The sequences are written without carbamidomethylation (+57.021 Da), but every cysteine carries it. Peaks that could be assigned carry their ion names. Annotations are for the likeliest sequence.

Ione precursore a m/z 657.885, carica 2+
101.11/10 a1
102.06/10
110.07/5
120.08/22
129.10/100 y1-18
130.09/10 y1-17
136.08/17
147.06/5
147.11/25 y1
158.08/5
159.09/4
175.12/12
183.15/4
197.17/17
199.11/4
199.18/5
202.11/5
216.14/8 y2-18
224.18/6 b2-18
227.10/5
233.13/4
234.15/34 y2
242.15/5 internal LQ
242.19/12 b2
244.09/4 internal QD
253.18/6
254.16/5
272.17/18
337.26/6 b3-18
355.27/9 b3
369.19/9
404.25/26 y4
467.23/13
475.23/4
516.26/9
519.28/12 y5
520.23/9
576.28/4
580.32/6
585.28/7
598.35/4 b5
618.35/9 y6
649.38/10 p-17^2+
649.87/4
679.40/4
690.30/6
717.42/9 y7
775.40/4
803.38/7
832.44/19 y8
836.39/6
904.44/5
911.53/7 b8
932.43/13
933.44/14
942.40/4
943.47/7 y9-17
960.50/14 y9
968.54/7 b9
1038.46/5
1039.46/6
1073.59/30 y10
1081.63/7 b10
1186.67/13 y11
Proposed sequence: KLLQDVVDGLSK (0.99)
Calculated mass: 1313.7555 Da
Matched intensity: 58%
Bonds covered: 11 of 11
Protein match: ZNF598/HEL2 PAH domain-containing protein (Esi_0638_0005, D7G5E7)
Residues: 992-1003
Neutral mass: 1313.755 Da
Residues the ladder does not order: none

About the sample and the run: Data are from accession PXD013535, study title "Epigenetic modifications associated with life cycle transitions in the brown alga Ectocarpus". Origin (species): Ectocarpus siliculosus. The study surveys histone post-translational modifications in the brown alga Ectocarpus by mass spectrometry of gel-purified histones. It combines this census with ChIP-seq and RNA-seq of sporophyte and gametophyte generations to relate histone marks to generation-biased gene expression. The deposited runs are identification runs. The sample: strain: Ec32; material: histones from isolated nuclei; extract: acid-extracted histones, SDS-PAGE gel band, protease digest. Enzyme used for proteolysis: trypsin. Data were collected with HCD fragmentation on Q Exactive HF-X.